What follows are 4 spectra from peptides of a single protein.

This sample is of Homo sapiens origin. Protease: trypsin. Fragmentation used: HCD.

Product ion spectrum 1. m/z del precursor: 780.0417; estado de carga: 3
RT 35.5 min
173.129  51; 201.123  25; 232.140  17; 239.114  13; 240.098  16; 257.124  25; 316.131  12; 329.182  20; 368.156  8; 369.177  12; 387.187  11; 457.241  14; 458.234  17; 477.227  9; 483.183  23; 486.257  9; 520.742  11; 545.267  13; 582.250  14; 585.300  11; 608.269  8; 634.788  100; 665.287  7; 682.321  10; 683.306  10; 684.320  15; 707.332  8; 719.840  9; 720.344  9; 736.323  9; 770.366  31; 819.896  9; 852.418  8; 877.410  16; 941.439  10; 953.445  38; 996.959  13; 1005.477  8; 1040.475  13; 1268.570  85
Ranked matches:
  SLQQQDVTAVPMSPSSHSPEGR [high, 99%]
Assignments:
a2: 173.129
b2: 201.123
y2: 232.140
internal QQ: 257.124
internal PMS: 316.131
b3: 329.182
internal DVTA: 387.187
b4: 457.241
y4: 458.234
y9 2+: 477.227
y10 2+: 520.742
y5: 545.267
b5: 585.300
y12 2+: 634.788
y6: 682.321
b6-NH3: 683.306
y13 2+: 684.320
y14 2+: 719.840
y14 2+ isotope: 720.344
y15 2+: 770.366
y16 2+: 819.896
y17 2+: 877.410
y18 2+: 941.439
y9: 953.445
y19-NH3 2+: 996.959
y19 2+: 1005.477
y10: 1040.475
y12: 1268.570

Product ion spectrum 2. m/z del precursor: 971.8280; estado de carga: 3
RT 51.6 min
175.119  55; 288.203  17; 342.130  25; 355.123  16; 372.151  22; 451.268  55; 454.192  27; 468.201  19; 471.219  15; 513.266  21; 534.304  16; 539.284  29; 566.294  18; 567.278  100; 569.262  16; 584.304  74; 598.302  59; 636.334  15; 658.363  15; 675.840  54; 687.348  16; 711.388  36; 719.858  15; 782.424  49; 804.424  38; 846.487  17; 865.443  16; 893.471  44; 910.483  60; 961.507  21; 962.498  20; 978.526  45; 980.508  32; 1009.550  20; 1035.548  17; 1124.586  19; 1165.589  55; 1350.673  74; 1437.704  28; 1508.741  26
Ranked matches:
  VLNGEAPPSLGPSSVASPEDVQALM[Oxidation]YLR [high, 99%]
Assignments:
y1: 175.119
y2: 288.203
internal PED: 342.130
internal NGEA: 372.151
y3: 451.268
b5: 513.266
y4-CH4SO: 534.304
internal PSLGPS: 539.284
b6-H2O: 566.294
b6-NH3: 567.278
b6: 584.304
y4: 598.302
y11 2+: 675.840
y5: 711.388
y6: 782.424
y7-CH4SO: 846.487
b9: 865.443
y7: 910.483
b10-NH3: 961.507
b10: 978.526
y8: 1009.550
b11: 1035.548
y9: 1124.586
y22 2+: 1165.589
y11: 1350.673
y12: 1437.704
y13: 1508.741

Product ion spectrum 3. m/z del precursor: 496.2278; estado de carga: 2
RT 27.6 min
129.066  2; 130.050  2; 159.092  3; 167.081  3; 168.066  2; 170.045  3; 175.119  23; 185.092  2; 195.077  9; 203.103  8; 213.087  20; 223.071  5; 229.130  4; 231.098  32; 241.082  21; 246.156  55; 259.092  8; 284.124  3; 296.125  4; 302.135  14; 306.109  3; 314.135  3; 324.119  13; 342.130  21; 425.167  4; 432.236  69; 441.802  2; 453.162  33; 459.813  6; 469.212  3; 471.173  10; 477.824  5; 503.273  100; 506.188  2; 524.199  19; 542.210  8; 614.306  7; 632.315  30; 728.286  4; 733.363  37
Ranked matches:
  EETEAWAR [high, 99%]
Assignments:
W immonium: 159.092
y1: 175.119
y2-NH3: 229.130
a2: 231.098
b2-H2O: 241.082
y2: 246.156
b2: 259.092
internal TEA-H2O: 284.124
internal TEA: 302.135
b3-H2O: 342.130
y3: 432.236
b4-H2O: 471.173
y4: 503.273
b5-H2O: 542.210
y5-H2O: 614.306
y5: 632.315
b6-H2O: 728.286
y6: 733.363

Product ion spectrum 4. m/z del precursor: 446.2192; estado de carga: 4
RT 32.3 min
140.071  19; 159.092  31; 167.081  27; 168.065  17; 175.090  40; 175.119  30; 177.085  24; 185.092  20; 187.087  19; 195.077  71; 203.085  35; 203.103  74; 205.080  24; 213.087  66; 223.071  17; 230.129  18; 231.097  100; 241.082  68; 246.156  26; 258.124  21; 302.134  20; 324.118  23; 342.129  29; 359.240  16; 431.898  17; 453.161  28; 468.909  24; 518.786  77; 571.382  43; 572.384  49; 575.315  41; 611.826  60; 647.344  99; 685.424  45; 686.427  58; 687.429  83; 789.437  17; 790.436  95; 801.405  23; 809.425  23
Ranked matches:
  EETEAWARPHESLAR [high, 99%]
Assignments:
W immonium: 159.092
y1: 175.119
a2: 231.097
b2-H2O: 241.082
y2: 246.156
internal TEA: 302.134
b3-H2O: 342.129
y3: 359.240
y11 3+: 431.898
y9 2+: 518.786
y5: 575.315
y10 2+: 611.826
y11 2+: 647.344
y7: 809.425

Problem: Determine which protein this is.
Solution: Polyamine deacetylase HDAC10 (HDAC10, Q969S8).

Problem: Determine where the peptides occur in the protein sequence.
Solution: SLQQQDVTAVPMSPSSHSPEGR (356-377), EETEAWAR (439-446), EETEAWARPHESLAR (439-453), VLNGEAPPSLGPSSVASPEDVQALMYLR (624-651).

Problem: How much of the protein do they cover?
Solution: They account for 65 of the protein's 669 residues (10%).